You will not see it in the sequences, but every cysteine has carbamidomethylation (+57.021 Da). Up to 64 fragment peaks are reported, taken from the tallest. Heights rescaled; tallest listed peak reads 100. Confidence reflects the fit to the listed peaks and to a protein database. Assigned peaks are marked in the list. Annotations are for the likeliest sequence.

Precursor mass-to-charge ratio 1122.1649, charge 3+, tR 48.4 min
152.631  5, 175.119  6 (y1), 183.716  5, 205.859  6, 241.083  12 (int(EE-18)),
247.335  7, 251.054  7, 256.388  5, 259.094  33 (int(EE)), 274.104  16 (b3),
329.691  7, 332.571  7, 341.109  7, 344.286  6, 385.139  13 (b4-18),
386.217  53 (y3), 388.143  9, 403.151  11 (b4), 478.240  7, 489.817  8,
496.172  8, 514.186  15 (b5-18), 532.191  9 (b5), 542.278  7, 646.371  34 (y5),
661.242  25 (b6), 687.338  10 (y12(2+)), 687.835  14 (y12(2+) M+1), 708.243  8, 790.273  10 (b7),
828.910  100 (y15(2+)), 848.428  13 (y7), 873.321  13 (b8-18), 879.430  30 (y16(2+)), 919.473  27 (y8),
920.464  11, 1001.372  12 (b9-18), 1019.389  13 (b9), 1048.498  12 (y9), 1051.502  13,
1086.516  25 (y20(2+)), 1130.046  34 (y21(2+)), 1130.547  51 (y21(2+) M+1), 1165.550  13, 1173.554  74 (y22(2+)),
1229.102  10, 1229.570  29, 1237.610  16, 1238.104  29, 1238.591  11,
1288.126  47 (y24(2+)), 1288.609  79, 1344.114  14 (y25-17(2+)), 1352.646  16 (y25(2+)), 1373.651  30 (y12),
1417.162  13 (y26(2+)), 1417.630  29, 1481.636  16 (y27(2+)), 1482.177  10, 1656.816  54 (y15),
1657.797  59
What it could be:
1) SGEEEEETQSSADDLTPSVTSHEASDLFPNR, 0.99
Modifications: none
Molecular formula: C137H210N38O61
Monoisotopic mass: 3363.4499 Da
Share of listed intensity explained: 67%
Bonds covered: 17 of 30
Taxon: Homo sapiens

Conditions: Sample source (organism): Homo sapiens. The spectra were recorded with HCD fragmentation.